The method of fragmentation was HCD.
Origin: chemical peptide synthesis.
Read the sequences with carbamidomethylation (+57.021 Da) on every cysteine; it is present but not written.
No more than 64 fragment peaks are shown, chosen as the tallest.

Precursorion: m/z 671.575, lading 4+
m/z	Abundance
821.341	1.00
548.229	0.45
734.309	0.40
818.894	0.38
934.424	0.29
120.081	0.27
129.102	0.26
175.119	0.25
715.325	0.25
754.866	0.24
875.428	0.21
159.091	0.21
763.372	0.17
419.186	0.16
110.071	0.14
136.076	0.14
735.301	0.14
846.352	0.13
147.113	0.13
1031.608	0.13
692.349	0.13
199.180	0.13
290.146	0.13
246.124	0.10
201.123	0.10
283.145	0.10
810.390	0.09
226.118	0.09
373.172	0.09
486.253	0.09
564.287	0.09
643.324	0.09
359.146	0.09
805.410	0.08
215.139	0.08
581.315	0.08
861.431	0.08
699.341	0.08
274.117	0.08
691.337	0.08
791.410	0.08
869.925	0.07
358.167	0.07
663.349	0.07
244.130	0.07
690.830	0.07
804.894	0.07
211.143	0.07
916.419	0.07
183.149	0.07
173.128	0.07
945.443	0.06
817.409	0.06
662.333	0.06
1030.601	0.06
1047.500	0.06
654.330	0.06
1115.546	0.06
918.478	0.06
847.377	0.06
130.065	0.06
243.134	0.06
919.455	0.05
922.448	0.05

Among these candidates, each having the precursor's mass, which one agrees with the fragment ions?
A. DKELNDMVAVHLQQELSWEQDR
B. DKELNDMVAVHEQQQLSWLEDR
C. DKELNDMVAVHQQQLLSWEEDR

It's C: DKELNDMVAVHQQQLLSWEEDR. b and y ion matches: 12 for A, 15 for B and 22 for C.

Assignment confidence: 0.99
Marked peaks: 110.07 (immonium H), 159.09 (immonium W), 173.13 (internal-LS-CO), 175.12 (y(1)+), 201.12 (internal-LS), 215.14 (internal-EL-CO), 226.12 (b(2)-H2O+), 243.13 (internal-EL), 244.13 (b(2)+), 246.12 (internal-SW-CO), 274.12 (internal-SW), 290.15 (y(2)+), 358.17 (b(6)++), 359.15 (y(5)-NH3++), 373.17 (b(3)+), 419.19 (y(3)+), 486.25 (b(4)+), 548.23 (y(4)+), 690.83 (b(12)++), 691.34 (b(12)++ M+1), 715.33 (b(6)+), 734.31 (y(5)+), 754.87 (b(13)++), 810.39 (b(14)-NH3++), 818.89 (b(14)++), 821.34 (y(6)+), 846.35 (b(7)+), 869.93 (y(14)++), 875.43 (b(15)++), 916.42 (y(7)-H2O+), 919.46 (y(15)++), 934.42 (y(7)+), 945.44 (b(8)+), 1047.50 (y(8)+), 1115.55 (b(10)+)